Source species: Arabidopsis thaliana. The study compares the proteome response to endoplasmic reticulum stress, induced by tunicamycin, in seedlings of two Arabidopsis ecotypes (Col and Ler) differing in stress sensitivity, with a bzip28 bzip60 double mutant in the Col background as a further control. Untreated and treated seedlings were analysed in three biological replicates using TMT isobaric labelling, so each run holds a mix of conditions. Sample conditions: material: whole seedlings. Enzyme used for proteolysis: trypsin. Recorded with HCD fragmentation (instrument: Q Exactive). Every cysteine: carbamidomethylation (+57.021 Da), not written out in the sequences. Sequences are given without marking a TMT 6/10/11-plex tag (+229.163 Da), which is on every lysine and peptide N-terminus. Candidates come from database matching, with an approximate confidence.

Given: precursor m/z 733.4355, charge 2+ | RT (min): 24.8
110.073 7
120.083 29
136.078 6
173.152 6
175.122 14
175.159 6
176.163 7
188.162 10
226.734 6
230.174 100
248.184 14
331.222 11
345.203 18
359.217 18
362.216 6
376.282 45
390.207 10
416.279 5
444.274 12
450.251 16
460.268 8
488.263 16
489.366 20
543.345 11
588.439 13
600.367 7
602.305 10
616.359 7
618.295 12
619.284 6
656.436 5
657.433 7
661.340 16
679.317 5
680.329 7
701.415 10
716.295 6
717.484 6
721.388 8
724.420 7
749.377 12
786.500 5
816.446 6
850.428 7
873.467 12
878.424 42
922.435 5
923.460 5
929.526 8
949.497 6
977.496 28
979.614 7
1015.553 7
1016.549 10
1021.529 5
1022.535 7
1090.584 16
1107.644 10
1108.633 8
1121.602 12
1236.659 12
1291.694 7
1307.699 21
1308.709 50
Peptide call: EEGGFEVIK (99%)
Mods: only the fixed ones
Elemental formula: C61[13C]8H110N12[15N]2O20
Calculated mass: 1464.8230 Da
Matched intensity: 50%
Bonds covered: 7 of 8
Stretches of unproven order: none
Annotation:
120.08: F immonium
230.17: intact tag
331.22: a1
359.22: b1
376.28: y1
460.27: a2
488.26: b2
489.37: y2
588.44: y3
602.31: b4
717.48: y4
721.39: a5
724.42: p-18^2+
749.38: b5
850.43: a6
878.42: b6
949.50: a7
977.50: b7
1090.58: b8
1107.64: y8
1108.63: y8 isotope
Probably co-isolated: DVVLEGGDAFGR (2+, m/z 732.40): y1 175.12, b2 444.27, y4 450.25, b3 543.35, b4 656.44, y7 679.32